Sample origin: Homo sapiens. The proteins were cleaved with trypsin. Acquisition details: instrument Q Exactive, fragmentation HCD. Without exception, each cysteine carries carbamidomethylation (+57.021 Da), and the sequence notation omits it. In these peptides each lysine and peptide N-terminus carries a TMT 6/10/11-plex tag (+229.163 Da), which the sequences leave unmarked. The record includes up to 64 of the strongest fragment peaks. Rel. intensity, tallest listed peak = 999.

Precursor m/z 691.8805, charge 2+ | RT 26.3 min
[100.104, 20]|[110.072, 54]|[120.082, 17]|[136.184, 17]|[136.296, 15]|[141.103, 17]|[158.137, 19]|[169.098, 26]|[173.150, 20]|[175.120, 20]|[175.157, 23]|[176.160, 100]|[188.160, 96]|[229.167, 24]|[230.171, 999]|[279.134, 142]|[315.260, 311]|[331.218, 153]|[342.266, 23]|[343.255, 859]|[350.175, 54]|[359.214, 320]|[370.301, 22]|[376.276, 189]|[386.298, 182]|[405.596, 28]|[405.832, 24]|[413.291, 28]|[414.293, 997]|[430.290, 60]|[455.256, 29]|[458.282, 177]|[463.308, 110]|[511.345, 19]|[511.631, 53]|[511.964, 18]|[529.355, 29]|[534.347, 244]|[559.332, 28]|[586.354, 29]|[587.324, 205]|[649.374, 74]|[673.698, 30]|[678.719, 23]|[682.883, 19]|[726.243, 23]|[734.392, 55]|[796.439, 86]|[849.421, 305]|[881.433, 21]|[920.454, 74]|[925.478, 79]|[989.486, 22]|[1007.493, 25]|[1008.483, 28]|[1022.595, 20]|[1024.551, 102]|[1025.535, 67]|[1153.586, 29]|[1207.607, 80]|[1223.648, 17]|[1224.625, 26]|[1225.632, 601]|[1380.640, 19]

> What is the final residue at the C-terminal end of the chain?
Lysine, symbol K.

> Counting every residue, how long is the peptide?
8 residues in total.

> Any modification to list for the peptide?
Negative.

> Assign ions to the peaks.
376.276 [y1 +K], 463.308 [y2 +S], 534.347 [y3 +A], 649.374 [y4 +D], 796.439 [y5 +F], 925.478 [y6 +E], 1024.551 [y7 +V], 359.214 [b1 +E], 458.282 [b2 +V], 587.324 [b3 +E], 734.392 [b4 +F], 849.421 [b5 +D], 920.454 [b6 +A], 1007.493 [b7 +S], 989.486 [b7-H2O], 331.218 [a1], 430.290 [a2], 559.332 [a3], 682.883 [prec-H2O^2], 120.082 [imm F], 230.171 [intact tag]

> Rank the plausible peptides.
1) EVEFDASK (0.90)

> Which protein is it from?
Myosin light chain 3 (MYL3, P08590), residues 34 to 41.

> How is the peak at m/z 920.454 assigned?
It is b6 at m/z 920.454: the first 6 residues (EVEFDA), charge 1+.

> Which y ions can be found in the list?
y1, y2, y3, y4, y5, y6 and y7.

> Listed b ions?
b1, b2, b3, b4, b5, b6 and b7.